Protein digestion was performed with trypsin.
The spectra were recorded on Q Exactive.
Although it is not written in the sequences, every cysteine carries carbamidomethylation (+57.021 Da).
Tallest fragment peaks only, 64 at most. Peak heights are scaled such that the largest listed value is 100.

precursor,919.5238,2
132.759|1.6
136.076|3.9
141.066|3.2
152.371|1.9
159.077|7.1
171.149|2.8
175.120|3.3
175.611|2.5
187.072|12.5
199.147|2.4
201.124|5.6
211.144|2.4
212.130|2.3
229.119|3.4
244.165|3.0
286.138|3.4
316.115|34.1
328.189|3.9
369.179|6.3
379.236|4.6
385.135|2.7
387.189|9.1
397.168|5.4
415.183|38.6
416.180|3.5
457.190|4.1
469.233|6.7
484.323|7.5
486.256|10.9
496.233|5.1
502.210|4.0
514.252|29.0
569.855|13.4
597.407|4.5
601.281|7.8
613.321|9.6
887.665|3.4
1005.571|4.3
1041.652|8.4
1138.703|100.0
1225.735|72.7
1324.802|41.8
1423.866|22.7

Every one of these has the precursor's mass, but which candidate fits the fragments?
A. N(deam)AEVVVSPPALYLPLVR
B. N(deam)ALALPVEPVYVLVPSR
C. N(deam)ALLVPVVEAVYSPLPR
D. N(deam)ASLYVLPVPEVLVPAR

A, that is, N(deam)AEVVVSPPALYLPLVR.

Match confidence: 0.98
Explained peaks: 136.08 -> imm. Y, 159.08 -> a2, 171.15 -> int(VV-CO), 175.12 -> y1, 187.07 -> b2, 199.15 -> int(VV), 201.12 -> int(EV-CO), 211.14 -> int(LP), 229.12 -> int(EV), 316.12 -> b3, 328.19 -> int(EVV), 379.24 -> int(PPAL), 387.19 -> a4, 397.17 -> b4-H2O, 415.18 -> b4, 484.32 -> y4, 486.26 -> a5, 514.25 -> b5, 569.86 -> y10(2+), 597.41 -> y5, 613.32 -> b6, 1041.65 -> y9, 1138.70 -> y10, 1225.74 -> y11, 1324.80 -> y12, 1423.87 -> y13